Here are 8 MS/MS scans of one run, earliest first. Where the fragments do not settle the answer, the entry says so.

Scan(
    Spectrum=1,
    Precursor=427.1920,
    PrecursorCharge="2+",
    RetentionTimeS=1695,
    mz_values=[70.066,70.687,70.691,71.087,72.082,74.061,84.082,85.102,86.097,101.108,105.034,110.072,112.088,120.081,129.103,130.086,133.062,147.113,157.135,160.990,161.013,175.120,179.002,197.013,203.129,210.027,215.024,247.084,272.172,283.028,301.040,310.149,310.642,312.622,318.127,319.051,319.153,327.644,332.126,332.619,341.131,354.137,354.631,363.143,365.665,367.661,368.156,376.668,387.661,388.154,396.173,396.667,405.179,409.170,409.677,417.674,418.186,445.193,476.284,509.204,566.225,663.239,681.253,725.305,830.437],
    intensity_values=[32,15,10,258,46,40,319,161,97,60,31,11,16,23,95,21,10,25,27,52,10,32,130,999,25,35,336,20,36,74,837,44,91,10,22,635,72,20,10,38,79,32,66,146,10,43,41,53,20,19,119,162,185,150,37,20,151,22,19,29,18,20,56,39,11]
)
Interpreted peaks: none made
Peptide call: no reliable match
Neutral mass: 852.369 Da

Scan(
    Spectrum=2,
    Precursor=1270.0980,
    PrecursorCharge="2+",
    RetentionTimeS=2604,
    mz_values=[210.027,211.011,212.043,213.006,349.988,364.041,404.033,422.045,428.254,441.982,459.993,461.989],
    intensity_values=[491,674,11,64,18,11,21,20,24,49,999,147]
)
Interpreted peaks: none made
Peptide call: unassigned
Neutral mass: 2538.181 Da

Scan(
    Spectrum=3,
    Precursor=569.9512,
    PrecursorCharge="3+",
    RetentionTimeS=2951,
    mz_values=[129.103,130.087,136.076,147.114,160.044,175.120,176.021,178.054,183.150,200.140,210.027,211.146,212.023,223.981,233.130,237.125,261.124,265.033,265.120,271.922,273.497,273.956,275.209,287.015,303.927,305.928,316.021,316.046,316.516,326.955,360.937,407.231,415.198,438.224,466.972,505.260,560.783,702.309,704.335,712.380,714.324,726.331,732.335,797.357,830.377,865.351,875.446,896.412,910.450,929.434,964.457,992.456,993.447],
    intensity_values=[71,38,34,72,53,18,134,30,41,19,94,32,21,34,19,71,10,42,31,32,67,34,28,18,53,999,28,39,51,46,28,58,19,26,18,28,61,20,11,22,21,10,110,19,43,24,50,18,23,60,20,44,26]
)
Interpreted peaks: none made
Peptide call: not identified
Neutral mass: 1706.832 Da

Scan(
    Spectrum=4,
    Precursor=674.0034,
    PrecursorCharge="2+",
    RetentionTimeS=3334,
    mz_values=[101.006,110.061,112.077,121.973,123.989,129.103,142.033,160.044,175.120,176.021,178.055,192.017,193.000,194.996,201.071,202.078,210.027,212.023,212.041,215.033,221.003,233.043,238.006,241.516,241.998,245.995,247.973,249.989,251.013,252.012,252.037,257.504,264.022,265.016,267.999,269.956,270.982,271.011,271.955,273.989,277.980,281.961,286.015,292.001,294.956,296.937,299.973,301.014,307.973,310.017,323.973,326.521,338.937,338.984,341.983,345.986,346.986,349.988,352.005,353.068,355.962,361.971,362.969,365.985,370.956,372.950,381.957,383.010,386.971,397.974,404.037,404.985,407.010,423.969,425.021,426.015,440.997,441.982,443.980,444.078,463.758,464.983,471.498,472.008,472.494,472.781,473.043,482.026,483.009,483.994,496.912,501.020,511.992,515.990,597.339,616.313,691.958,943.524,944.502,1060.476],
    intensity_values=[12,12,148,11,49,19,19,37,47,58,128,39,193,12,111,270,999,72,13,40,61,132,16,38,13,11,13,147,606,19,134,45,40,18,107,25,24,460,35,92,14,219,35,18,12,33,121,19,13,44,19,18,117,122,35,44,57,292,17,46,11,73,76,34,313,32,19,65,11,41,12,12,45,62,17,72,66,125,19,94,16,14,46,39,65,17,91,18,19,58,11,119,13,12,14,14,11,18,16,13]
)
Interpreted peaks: none made
Peptide call: no peptide assigned
Neutral mass: 1345.992 Da

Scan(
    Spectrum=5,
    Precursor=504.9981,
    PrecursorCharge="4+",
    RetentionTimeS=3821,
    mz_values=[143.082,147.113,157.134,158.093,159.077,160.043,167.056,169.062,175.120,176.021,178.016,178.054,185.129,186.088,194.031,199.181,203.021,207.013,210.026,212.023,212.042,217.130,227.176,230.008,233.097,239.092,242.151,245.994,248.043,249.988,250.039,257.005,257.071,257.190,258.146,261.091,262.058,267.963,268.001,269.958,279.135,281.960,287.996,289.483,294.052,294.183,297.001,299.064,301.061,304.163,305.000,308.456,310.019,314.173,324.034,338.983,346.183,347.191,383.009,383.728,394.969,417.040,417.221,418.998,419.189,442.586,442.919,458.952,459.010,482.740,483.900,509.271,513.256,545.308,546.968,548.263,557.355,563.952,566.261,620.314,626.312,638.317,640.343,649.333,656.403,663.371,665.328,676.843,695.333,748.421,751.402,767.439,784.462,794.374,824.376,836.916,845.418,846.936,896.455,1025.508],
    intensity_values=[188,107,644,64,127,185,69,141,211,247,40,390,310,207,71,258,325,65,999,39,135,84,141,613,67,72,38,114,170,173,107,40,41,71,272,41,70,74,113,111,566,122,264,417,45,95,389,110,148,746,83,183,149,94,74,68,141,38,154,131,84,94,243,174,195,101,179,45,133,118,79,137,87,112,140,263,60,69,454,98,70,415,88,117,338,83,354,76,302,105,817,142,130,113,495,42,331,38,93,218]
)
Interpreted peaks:
143.082 → b2
158.093 → y1-NH3
175.120 → y1
304.163 → y2
419.189 → y3
563.952 → y14+++
566.261 → y4
665.328 → y5
794.374 → y6
845.418 → y14++
Peptide call: AAGQPVRKDDNAEVFDER
Estimated probability: 0.90
Other candidates: none
Neutral mass: 2015.963 Da

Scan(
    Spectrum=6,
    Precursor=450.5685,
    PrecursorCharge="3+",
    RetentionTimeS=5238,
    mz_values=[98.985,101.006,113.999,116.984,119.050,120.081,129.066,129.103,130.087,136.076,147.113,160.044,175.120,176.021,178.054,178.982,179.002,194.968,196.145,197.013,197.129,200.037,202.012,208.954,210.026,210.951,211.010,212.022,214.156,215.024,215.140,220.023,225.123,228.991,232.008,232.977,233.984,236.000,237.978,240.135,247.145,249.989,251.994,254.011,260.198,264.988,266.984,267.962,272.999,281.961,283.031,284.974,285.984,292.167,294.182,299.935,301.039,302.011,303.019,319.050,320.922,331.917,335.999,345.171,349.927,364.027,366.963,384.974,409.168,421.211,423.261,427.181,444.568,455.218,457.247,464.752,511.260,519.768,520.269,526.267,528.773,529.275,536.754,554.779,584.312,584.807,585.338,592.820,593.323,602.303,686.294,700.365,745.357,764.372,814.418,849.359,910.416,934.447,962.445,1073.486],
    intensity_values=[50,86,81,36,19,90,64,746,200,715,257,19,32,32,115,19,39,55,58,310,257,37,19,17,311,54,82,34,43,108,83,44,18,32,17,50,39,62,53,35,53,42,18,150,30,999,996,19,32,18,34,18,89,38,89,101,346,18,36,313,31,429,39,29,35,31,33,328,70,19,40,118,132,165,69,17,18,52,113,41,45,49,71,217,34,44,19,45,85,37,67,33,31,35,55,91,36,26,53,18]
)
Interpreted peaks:
129.103 → y1-H2O
130.087 → y1-NH3
136.076 → immonium Y
147.113 → y1
214.156 → a2
225.123 → b2-NH3
260.198 → y2
345.171 → int(GMR)
423.261 → y3
444.568 → precursor-H2O+++
455.218 → b8-H2O++
526.267 → y8++
536.754 → b9-H2O++
554.779 → y9++
602.303 → b10++
910.416 → b8-NH3
1073.486 → b9-NH3
Peptide call: QIGMRPEDYLK
Estimated probability: 0.90
Other candidates: none
Neutral mass: 1348.684 Da
Probable second peptide in the scan: YKEINDKYFK/3 at m/z 449.90, with b2 292.167, y2 294.182, b3 421.211, y3 457.247, y4 585.338, y5 700.365, y6 814.418

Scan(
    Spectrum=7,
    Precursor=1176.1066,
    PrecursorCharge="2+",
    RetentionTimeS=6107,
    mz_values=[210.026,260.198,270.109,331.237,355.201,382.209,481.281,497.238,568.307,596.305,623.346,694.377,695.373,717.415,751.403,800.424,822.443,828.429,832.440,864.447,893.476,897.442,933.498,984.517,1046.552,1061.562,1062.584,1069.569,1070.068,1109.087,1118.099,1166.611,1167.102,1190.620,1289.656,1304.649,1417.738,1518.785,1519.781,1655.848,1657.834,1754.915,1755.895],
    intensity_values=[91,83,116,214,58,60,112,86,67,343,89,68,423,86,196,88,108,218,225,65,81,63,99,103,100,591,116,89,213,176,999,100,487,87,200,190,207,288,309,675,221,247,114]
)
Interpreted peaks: none made
Peptide call: unidentified
Neutral mass: 2350.199 Da

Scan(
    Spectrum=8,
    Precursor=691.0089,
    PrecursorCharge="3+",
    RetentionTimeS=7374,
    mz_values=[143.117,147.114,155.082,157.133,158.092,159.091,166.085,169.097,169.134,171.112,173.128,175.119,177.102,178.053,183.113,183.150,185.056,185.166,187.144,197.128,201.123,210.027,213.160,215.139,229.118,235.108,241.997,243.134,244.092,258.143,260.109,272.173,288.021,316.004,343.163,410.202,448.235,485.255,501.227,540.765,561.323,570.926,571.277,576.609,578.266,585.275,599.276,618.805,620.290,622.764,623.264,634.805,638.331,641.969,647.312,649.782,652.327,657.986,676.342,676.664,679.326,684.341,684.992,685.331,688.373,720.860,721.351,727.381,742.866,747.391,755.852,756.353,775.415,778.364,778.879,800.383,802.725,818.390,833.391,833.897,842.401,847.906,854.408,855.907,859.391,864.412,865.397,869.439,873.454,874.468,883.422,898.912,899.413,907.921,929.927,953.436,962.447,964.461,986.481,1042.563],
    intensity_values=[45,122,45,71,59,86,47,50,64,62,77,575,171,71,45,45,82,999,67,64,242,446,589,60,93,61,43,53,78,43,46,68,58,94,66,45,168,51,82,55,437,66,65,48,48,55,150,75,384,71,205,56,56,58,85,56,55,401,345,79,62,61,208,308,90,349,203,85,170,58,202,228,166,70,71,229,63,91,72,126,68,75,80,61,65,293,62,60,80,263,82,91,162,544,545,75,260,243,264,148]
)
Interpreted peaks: none made
Peptide call: no peptide assigned
Neutral mass: 2070.005 Da

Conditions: Proteolysis: trypsin. Acquired on Q Exactive.